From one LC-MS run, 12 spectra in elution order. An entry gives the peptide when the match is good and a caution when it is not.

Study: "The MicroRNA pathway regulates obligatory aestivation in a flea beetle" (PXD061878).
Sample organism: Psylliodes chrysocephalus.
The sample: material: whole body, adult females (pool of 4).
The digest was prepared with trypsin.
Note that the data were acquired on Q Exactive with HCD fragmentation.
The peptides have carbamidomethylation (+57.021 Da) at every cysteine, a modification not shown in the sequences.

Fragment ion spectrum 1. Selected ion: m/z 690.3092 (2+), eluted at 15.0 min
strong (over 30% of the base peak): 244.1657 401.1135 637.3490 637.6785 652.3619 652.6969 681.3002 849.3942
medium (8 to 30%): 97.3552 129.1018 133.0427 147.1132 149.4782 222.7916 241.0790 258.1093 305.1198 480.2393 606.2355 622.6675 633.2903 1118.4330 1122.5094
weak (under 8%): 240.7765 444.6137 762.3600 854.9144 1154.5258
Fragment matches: y1-H2O 129.1018 | Imm-C(cam) 133.0427 | y1 147.1132 | b2-NH3 241.0790 | y2 244.1657 | b2 258.1093 | b3-NH3 401.1135 | parent-H2O^2 681.3002 | y7 762.3600 | y8 849.3942 | b10-H2O 1118.4330 | y10 1122.5094
Matches:
1) QECISSTNTDPK, 90%
Taxon: Psylliodes chrysocephalus

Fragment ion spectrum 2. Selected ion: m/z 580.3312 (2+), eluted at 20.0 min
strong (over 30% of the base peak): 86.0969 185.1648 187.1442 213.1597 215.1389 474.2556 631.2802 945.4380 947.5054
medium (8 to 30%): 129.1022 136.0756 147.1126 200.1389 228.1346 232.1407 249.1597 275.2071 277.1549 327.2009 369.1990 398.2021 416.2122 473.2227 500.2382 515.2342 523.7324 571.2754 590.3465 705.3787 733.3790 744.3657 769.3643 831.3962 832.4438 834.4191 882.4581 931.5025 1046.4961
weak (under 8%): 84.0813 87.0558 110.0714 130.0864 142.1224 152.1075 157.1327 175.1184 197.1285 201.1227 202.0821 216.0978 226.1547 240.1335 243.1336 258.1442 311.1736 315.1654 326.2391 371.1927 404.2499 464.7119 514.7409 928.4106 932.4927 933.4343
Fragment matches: Imm-K-NH3 84.0813 | Imm-L/I 86.0969 | y1-H2O 129.1022 | y1-NH3 130.0864 | y1 147.1126 | a2 185.1648 | b2 213.1597 | int. EK-H2O 240.1335 | int. IE 243.1336 | int. EK 258.1442 | y2 275.2071 | y3 404.2499 | y8^2 474.2556 | y5 590.3465 | y6 705.3787 | y7 834.4191 | y8 947.5054
Matches:
1) LVIEDSVEKK, 98%
Taxon: Psylliodes chrysocephalus
Probably mixed in: LTNSLMMHGR (2+), giving y1 175.1184 | b2 215.1389 | y2 232.1407 | y3 369.1990 | b4 416.2122 | y4 500.2382 | y5 631.2802 | y6 744.3657 | y7 831.3962 | y8 945.4380

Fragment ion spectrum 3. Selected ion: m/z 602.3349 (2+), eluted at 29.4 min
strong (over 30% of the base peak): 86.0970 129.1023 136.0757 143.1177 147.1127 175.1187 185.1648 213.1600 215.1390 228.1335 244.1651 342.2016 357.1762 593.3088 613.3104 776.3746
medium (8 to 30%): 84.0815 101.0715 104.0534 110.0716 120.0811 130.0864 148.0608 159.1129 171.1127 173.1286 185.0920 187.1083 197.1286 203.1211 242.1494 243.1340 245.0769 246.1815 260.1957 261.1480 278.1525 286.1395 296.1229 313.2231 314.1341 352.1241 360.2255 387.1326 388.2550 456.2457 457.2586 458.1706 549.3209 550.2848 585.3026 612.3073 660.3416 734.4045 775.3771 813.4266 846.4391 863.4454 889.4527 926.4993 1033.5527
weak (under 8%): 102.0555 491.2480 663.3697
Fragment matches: Imm-K-NH3 84.0815 | Imm-L/I 86.0970 | Imm-E 102.0555 | y1-H2O 129.1023 | y1-NH3 130.0864 | a2 143.1177 | y1 147.1127 | b2 171.1127 | b3 228.1335 | int. AGI 242.1494 | y6 550.2848 | y7 663.3697 | y8 734.4045 | y9 863.4454 | y11 1033.5527
Matches:
1) VAGIEALGTGTSK, 90%
Taxon: Psylliodes chrysocephalus

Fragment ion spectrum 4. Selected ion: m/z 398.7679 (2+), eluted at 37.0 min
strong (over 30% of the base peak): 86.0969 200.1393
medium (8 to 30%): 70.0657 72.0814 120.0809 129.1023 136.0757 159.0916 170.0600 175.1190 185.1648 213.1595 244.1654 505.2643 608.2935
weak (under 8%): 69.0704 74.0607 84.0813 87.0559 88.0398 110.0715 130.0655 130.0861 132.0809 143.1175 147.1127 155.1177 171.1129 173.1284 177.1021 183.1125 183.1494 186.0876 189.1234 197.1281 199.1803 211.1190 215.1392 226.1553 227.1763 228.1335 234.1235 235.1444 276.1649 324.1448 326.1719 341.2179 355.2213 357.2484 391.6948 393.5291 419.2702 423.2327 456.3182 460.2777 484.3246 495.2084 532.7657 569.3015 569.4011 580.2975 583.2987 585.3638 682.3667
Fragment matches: -
Matches: no peptide assigned

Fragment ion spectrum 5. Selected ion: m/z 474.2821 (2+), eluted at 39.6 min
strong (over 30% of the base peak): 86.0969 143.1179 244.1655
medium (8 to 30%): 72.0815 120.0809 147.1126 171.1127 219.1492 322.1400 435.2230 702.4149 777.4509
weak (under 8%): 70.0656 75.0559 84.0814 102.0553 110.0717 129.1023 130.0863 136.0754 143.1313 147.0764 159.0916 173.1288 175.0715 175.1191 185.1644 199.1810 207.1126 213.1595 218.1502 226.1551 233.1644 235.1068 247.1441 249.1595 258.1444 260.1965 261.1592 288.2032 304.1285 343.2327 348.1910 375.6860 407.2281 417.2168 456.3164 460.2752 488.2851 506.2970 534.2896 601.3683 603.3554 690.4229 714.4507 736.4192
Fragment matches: -
Matches: no reliable match

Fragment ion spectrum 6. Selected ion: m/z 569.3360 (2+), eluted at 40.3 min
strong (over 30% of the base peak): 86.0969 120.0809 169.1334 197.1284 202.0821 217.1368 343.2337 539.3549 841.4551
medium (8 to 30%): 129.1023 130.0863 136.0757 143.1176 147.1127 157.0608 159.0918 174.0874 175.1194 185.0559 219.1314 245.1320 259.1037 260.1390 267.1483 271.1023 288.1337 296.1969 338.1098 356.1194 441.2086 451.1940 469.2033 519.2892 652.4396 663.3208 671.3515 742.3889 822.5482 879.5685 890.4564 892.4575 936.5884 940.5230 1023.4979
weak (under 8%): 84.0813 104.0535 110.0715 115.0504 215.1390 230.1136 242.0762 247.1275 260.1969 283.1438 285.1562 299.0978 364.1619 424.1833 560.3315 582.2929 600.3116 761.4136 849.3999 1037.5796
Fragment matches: -
Matches: unidentified

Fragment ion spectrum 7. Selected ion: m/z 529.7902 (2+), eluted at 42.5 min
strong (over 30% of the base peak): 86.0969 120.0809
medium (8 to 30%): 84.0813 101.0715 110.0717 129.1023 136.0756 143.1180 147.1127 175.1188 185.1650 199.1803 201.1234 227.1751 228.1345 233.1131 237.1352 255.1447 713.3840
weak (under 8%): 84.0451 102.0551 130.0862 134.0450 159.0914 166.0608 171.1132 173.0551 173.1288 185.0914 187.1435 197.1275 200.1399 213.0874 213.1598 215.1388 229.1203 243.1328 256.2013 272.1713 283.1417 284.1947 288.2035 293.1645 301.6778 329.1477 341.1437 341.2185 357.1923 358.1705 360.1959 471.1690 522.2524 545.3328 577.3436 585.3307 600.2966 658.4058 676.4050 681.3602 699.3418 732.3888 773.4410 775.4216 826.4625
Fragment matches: Imm-E-H2O 84.0451 | Imm-L/I 86.0969 | Imm-Q 101.0715 | Imm-E 102.0551 | y1 134.0450 | a2 199.1803 | b2 227.1751 | y2 233.1131 | int. QLV 341.2185 | int. TQQ 358.1705 | b5 585.3307 | b6 713.3840 | b7 826.4625
Matches:
1) IIETQQLVD, 60%

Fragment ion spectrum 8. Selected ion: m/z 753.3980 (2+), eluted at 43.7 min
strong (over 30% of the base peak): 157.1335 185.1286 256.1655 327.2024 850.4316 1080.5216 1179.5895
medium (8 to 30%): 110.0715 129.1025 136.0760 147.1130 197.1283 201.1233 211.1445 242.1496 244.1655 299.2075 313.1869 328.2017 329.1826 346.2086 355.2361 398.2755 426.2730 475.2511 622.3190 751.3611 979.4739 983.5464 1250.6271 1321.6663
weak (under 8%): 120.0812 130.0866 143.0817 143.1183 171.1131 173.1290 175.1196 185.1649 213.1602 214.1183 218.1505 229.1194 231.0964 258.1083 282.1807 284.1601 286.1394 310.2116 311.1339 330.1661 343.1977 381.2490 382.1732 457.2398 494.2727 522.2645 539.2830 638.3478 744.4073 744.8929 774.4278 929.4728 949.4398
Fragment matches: y1-H2O 129.1025 | y1-NH3 130.0866 | Imm-Y 136.0760 | y1 147.1130 | b3-NH3 311.1339 | parent-H2O^2 744.4073 | parent-NH3^2 744.8929 | y7 774.4278
Matches:
1) QQAYQILIEASNK, 20%
2) IDQWNKFVAGEAK, 20%
Different peptides fit this precursor.

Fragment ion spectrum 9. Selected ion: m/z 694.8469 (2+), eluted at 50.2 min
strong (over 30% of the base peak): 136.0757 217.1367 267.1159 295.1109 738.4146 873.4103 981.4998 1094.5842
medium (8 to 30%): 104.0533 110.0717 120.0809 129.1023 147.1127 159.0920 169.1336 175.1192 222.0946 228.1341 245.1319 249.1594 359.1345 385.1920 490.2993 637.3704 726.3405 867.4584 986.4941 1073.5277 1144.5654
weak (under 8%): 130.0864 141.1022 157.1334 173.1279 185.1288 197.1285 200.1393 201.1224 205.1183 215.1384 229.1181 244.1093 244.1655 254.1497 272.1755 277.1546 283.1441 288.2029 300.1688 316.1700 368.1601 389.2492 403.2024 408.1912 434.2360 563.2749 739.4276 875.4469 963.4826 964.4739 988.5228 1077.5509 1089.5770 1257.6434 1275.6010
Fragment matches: Imm-M 104.0533 | Imm-F 120.0809 | Imm-Y 136.0757 | y1 175.1192 | int. TL-H2O 197.1285 | int. LN-CO 200.1393 | int. TL 215.1384 | int. LN 228.1341 | int. YL-CO 249.1594 | a2 267.1159 | int. YL 277.1546 | y2 288.2029 | b2 295.1109 | y3 389.2492 | b3 408.1912 | y7^2 434.2360 | y4 490.2993 | y5 637.3704 | y6 738.4146 | y7 867.4584 | y8-H2O 963.4826 | y8-NH3 964.4739 | y8 981.4998 | y9-NH3 1077.5509 | y9 1094.5842 | y10 1257.6434
Matches:
1) MYLNETFTTLR, 99%
Taxon: Psylliodes chrysocephalus

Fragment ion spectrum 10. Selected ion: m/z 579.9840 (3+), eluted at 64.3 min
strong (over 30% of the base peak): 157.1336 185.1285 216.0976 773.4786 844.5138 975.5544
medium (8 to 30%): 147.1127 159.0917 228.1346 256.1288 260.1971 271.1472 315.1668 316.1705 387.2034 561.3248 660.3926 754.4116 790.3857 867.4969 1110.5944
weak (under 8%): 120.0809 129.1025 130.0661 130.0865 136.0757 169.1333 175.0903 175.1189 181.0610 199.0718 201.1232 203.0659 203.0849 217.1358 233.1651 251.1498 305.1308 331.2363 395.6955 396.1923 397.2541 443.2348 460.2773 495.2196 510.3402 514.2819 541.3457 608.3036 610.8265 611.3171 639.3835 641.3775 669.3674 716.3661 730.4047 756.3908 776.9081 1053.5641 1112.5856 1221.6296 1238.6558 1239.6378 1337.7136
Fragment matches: -
Matches: no reliable match
Several fragments fit a peptide of similar m/z: ALMALVTEALK (2+), giving y1 147.1127 | b2 185.1285 | y2 260.1971 | b3 316.1705 | y3 331.2363 | b4 387.2034 | y4 460.2773 | y5 561.3248 | y6 660.3926 | y7 773.4786 | y8 844.5138 | y9 975.5544

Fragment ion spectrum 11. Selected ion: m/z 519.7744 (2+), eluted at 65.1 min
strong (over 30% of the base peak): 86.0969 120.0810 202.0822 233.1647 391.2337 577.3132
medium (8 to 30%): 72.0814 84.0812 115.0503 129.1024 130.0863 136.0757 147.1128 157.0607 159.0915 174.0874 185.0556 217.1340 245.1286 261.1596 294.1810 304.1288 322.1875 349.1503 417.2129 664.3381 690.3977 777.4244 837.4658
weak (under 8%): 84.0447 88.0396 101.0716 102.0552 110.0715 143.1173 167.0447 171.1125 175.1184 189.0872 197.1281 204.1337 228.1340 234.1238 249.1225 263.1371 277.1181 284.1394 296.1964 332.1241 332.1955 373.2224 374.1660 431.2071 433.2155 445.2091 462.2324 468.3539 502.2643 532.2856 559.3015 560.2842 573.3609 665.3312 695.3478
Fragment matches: -
Matches: unknown

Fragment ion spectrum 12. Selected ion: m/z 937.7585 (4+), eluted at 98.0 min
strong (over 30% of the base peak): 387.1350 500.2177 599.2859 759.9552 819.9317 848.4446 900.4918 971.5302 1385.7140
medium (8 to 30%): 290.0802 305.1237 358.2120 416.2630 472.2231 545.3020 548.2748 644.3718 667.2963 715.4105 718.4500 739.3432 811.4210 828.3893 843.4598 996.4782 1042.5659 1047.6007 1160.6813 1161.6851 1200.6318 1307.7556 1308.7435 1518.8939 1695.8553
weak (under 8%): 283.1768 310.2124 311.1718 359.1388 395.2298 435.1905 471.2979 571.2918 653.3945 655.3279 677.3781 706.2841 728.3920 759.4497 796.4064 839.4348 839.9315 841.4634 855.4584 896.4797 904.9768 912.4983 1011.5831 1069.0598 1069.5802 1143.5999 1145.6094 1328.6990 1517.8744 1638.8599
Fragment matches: -
Matches: no reliable match